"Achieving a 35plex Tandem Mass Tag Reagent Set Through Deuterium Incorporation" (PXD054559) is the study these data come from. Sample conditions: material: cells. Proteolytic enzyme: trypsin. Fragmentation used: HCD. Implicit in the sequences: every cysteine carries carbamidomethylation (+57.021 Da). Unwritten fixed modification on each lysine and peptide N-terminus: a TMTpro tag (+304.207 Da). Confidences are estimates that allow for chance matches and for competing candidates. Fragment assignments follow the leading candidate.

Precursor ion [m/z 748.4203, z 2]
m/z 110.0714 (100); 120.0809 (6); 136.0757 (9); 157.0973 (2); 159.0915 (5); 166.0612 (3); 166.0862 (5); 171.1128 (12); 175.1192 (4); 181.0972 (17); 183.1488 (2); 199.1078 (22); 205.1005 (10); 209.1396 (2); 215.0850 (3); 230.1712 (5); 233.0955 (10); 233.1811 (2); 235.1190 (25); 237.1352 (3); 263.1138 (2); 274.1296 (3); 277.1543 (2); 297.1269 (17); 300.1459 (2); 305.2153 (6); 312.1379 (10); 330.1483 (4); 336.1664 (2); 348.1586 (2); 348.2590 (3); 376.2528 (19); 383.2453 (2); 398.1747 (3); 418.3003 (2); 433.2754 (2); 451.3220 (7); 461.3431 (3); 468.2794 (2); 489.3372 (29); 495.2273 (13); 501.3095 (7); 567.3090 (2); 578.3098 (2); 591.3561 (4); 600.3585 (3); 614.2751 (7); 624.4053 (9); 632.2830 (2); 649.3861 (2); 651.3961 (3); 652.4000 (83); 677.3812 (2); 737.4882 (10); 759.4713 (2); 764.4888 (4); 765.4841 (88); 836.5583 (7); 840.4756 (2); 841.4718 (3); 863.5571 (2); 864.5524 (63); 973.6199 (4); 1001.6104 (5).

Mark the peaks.
y1 at 166.0862 | y2 at 297.1269 | y3 at 398.1747 | y4 at 495.2273 | y5 at 632.2830 | b1 at 376.2528 | b2 at 489.3372 | b3 at 652.4000 | b4 at 765.4841 | b5 at 864.5524 | b6 at 1001.6104 | b6²⁺ at 501.3095 | b8²⁺ at 600.3585 | y5-H2O at 614.2751 | b8-H2O²⁺ at 591.3561 | a1 at 348.2590 | a2 at 461.3431 | a3 at 624.4053 | a4 at 737.4882 | a5 at 836.5583 | a6 at 973.6199 | int. PT-CO at 171.1128 | int. PT-H2O at 181.0972 | int. PT at 199.1078 | int. TM-CO at 205.1005 | int. VH-CO at 209.1396 | int. TM-H2O at 215.0850 | int. TM at 233.0955 | int. HP at 235.1190 | int. VH at 237.1352 | int. LY at 277.1543 | int. PTM-H2O at 312.1379 | int. PTM at 330.1483 | int. HPT at 336.1664 | immonium H at 110.0714 | immonium F at 120.0809 | immonium Y at 136.0757 | intact tag at 305.2153

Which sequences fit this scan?
ALYIVHPTMF
Certainty: very strong, 99%

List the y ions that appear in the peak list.
y1, y2, y3, y4 and y5.